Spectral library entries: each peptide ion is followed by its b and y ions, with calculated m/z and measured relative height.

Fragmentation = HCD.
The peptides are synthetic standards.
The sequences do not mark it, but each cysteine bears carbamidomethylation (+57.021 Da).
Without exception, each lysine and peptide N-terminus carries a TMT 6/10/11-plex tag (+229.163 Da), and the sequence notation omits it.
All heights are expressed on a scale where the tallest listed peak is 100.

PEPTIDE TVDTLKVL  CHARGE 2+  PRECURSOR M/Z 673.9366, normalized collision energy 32
1. 231.170; 3 y2
2. 331.218; 30 b1
3. 430.286; 17 b2
4. 545.313; 79 b3
5. 558.855; 89 b6 2+
6. 588.428; 18 y3
7. 608.389; 100 b7 2+
8. 646.361; 23 b4
9. 701.512; 10 y4
10. 759.445; 16 b5
11. 802.560; 61 y5
12. 917.587; 23 y6
13. 1016.655; 25 y7
14. 1116.703; 1 b6

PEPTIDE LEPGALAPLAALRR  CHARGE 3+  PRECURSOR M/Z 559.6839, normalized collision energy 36
1. 175.119; 48 y1
2. 258.174; 3 y4 2+
3. 293.693; 6 y5 2+
4. 331.220; 2 y2
5. 343.254; 14 b1
6. 350.235; 2 y6 2+
7. 398.761; 100 y7 2+
8. 434.280; 25 y8 2+
9. 444.304; 10 y3
10. 472.297; 42 b2
11. 490.822; 5 y9 2+
12. 515.341; 8 y4
13. 526.340; 4 y10 2+
14. 554.851; 1 y11 2+
15. 569.350; 13 b3
16. 586.378; 14 y5
17. 603.378; 38 y12 2+
18. 626.371; 25 b4
19. 667.899; 7 y13 2+
20. 697.408; 81 b5
21. 699.462; 7 y6
22. 751.966; 11 b13 2+
23. 796.515; 31 y7
24. 810.492; 29 b6
25. 867.552; 5 y8
26. 881.529; 28 b7
27. 980.636; 1 y9
28. 1091.666; 1 b9
29. 1205.748; 1 y12

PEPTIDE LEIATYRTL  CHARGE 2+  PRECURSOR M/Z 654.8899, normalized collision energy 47
1. 132.102; 6 y1
2. 233.150; 10 y2
3. 343.254; 40 b1
4. 389.251; 6 y3
5. 472.297; 100 b2
6. 538.819; 1 b7 2+
7. 552.314; 5 y4
8. 585.381; 45 b3
9. 653.362; 3 y5
10. 656.418; 41 b4
11. 724.399; 9 y6
12. 757.466; 14 b5
13. 837.483; 6 y7
14. 920.529; 3 b6
15. 966.525; 4 y8

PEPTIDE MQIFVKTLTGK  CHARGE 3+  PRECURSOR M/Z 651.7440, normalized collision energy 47
1. 361.211; 69 b1
2. 376.276; 27 y1
3. 433.297; 34 y2
4. 489.269; 100 b2
5. 534.345; 34 y3
6. 553.371; 5 y6 2+
7. 602.353; 43 b3
8. 602.905; 4 y7 2+
9. 647.429; 19 y4
10. 653.901; 4 b7 2+
11. 676.439; 4 y8 2+
12. 710.444; 2 b8 2+
13. 732.981; 2 y9 2+
14. 748.477; 24 y5
15. 749.422; 39 b4
16. 848.490; 17 b5
17. 1105.734; 4 y6
18. 1204.803; 2 y7

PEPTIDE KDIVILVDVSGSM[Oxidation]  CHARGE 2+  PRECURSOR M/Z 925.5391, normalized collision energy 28
1. 166.053; 14 y1
2. 253.085; 17 y2
3. 310.107; 13 y3
4. 397.139; 31 y4
5. 496.207; 8 y5
6. 570.891; 29 b6 2+
7. 587.428; 3 b1
8. 611.234; 8 y6
9. 620.426; 31 b7 2+
10. 677.939; 100 b8 2+
11. 702.455; 7 b2
12. 710.303; 4 y7
13. 727.473; 50 b9 2+
14. 770.989; 33 b10 2+
15. 799.500; 11 b11 2+
16. 815.539; 4 b3
17. 823.387; 4 y8
18. 843.016; 25 b12 2+
19. 914.608; 10 b4
20. 936.471; 2 y9
21. 1027.692; 12 b5
22. 1140.776; 9 b6
23. 1239.844; 11 b7
24. 1354.871; 9 b8
25. 1453.939; 7 b9
26. 1540.971; 3 b10
27. 1597.993; 2 b11

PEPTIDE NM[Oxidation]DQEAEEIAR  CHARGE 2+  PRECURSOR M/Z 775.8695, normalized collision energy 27
1. 175.119; 64 y1
2. 246.156; 9 y2
3. 344.213; 27 b1
4. 359.240; 45 y3
5. 488.283; 48 y4
6. 491.249; 9 b2
7. 606.275; 100 b3
8. 688.362; 42 y6
9. 734.334; 9 b4
10. 817.405; 9 y7
11. 863.377; 33 b5
12. 934.414; 12 b6
13. 945.464; 91 y8
14. 1060.491; 9 y9
15. 1063.456; 18 b7
16. 1192.499; 30 b8
17. 1207.526; 15 y10
18. 1305.583; 9 b9
19. 1376.620; 15 b10

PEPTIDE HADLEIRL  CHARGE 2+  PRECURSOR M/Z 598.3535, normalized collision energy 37
1. 132.102; 3 y1
2. 288.203; 54 y2
3. 333.692; 10 b4 2+
4. 367.229; 39 b1
5. 398.214; 29 b5 2+
6. 401.287; 92 y3
7. 438.266; 20 b2
8. 454.756; 5 b6 2+
9. 530.330; 26 y4
10. 532.806; 17 b7 2+
11. 553.293; 100 b3
12. 643.414; 69 y5
13. 666.377; 28 b4
14. 758.441; 9 y6
15. 795.420; 91 b5
16. 829.478; 29 y7
17. 908.504; 14 b6

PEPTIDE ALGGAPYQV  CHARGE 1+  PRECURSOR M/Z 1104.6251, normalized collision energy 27
1. 246.145; 5 y2
2. 301.207; 13 b1
3. 414.291; 25 b2
4. 471.313; 12 b3
5. 506.261; 15 y4
6. 528.334; 17 b4
7. 577.298; 3 y5
8. 599.371; 100 b5
9. 696.424; 3 b6
10. 804.425; 3 y8
11. 859.488; 6 b7
12. 987.546; 6 b8

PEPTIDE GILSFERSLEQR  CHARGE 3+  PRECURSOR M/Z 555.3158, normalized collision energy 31
1. 175.119; 19 y1
2. 287.192; 3 b1
3. 303.178; 67 y2
4. 394.722; 17 y6 2+
5. 400.276; 10 b2
6. 432.220; 4 y3
7. 459.244; 1 y7 2+
8. 513.360; 10 b3
9. 516.806; 10 b7 2+
10. 532.778; 1 y8 2+
11. 545.304; 11 y4
12. 560.322; 5 b8 2+
13. 576.294; 2 y9 2+
14. 600.392; 17 b4
15. 616.864; 12 b9 2+
16. 632.336; 15 y5
17. 632.836; 3 y10 2+
18. 681.385; 100 b10 2+
19. 689.378; 2 y11 2+
20. 745.414; 24 b11 2+
21. 747.460; 7 b5
22. 876.503; 9 b6

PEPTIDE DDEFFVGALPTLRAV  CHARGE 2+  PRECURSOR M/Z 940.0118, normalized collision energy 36
1. 189.123; 2 y2
2. 345.197; 41 b1
3. 458.309; 10 y4
4. 460.224; 100 b2
5. 559.356; 3 y5
6. 589.267; 55 b3
7. 656.409; 39 y6
8. 736.335; 44 b4
9. 769.493; 11 y7
10. 840.530; 7 y8
11. 845.954; 22 b13 2+
12. 881.472; 6 b14 2+
13. 883.404; 54 b5
14. 897.552; 47 y9
15. 982.472; 23 b6
16. 996.620; 22 y10
17. 1039.493; 22 b7
18. 1110.531; 41 b8
19. 1143.688; 21 y11
20. 1223.615; 28 b9
21. 1290.757; 18 y12
22. 1419.799; 19 y13
23. 1421.715; 1 b11
24. 1534.826; 10 y14

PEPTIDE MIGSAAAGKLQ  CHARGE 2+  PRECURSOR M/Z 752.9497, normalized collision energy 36
1. 147.076; 5 y1
2. 260.160; 2 y2
3. 361.211; 100 b1
4. 474.295; 45 b2
5. 516.306; 2 y9 2+
6. 531.316; 17 b3
7. 617.418; 8 y3
8. 618.348; 20 b4
9. 623.373; 75 b9 2+
10. 674.440; 27 y4
11. 679.915; 55 b10 2+
12. 689.385; 26 b5
13. 745.477; 25 y5
14. 760.422; 27 b6
15. 816.514; 20 y6
16. 831.460; 17 b7
17. 887.551; 10 y7
18. 888.481; 6 b8
19. 974.583; 9 y8
20. 1031.605; 34 y9
21. 1144.689; 23 y10

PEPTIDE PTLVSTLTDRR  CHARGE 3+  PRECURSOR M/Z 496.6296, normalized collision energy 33
1. 166.114; 100 y2 2+
2. 175.119; 34 y1
3. 330.693; 3 y5 2+
4. 331.220; 7 y2
5. 424.733; 4 y7 2+
6. 428.271; 14 b2
7. 541.355; 48 b3
8. 547.295; 4 y4
9. 640.423; 21 b4
10. 657.385; 12 b10 2+
11. 660.379; 4 y5
12. 727.455; 12 b5
13. 828.503; 12 b6
14. 1157.661; 26 b9

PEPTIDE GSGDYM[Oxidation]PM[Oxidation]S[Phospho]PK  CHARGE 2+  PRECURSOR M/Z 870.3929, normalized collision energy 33
1. 287.192; 14 b1
2. 374.224; 3 b2
3. 376.276; 16 y1
4. 431.245; 3 b3
5. 473.328; 100 y2
6. 546.272; 16 b4
7. 709.335; 3 b5
8. 856.371; 6 b6

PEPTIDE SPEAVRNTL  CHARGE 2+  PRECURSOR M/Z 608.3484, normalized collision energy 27
1. 233.150; 5 y2
2. 317.202; 100 b1
3. 347.193; 3 y3
4. 435.256; 37 b6 2+
5. 492.277; 17 b7 2+
6. 503.294; 3 y4
7. 542.801; 27 b8 2+
8. 543.298; 53 b3
9. 602.362; 2 y5
10. 614.335; 20 b4
11. 673.399; 28 y6
12. 713.403; 16 b5
13. 899.495; 49 y8